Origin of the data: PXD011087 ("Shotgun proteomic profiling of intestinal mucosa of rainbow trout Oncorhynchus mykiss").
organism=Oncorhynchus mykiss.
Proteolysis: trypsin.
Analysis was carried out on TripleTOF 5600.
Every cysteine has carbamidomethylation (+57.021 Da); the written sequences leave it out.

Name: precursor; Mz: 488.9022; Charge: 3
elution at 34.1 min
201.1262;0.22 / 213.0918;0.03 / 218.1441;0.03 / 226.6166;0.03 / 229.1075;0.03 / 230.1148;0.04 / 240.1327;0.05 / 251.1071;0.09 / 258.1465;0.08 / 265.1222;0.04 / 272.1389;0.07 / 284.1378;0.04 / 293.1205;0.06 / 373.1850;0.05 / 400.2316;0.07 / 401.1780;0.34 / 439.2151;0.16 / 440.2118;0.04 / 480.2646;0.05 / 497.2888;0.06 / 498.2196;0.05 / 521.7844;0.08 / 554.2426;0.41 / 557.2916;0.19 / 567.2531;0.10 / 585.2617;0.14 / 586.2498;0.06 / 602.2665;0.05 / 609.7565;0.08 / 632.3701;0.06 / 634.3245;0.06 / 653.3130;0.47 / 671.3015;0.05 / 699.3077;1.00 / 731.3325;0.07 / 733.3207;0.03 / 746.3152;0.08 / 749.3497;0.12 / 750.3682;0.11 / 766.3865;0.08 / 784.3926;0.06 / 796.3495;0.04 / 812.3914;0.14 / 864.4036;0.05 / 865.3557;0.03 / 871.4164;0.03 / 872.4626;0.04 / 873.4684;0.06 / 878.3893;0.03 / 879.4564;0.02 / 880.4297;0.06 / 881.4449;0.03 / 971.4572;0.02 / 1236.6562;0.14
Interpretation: RDEPSNIVDYEK - 99%
PTMs: none
Elemental formula: C62H97N17O24
Theoretical neutral mass: 1463.6892 Da
Explained intensity: 57%
Fragment matches:
  258.1465 y2-H2O
  272.1389 b2
  373.1850 a3
  401.1780 b3
  439.2151 y3
  554.2426 y4
  567.2531 b5-H2O
  585.2617 b5
  653.3130 y5
  699.3077 b6
  766.3865 y6
  784.3926 a7
  812.3914 b7
  880.4297 y7